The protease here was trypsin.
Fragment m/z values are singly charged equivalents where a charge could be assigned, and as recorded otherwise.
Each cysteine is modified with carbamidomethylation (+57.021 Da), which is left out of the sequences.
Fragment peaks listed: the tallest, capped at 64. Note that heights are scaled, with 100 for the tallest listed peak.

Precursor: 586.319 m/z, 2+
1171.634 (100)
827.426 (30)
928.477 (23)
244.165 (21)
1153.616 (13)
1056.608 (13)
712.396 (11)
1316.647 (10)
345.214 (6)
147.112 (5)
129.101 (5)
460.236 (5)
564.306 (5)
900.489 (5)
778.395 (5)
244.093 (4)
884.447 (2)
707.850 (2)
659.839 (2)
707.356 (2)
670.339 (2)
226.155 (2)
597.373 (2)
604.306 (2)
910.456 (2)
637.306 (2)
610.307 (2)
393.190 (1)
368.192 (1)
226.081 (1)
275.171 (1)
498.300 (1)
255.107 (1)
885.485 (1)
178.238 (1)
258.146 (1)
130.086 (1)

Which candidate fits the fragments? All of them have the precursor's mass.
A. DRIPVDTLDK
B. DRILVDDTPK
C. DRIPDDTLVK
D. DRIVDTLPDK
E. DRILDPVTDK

(B)
Number of matched b and y ions: 3 for A, 11 for B, 3 for C, 3 for D and 4 for E.

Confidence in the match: high, 99%
Annotated peaks: 129.101: y1-H2O+, 130.086: y1-NH3+, 147.112: y1+, 226.155: y2-H2O+, 244.165: y2+, 255.107: b2-NH3+, 345.214: y3+, 368.192: b3-NH3+, 460.236: y4+, 498.300: b4+, 597.373: b5+, 712.396: b6+, 827.426: b7+, 900.489: y8+, 910.456: b8-H2O+, 928.477: b8+, 1056.608: y9+, 1171.634: p+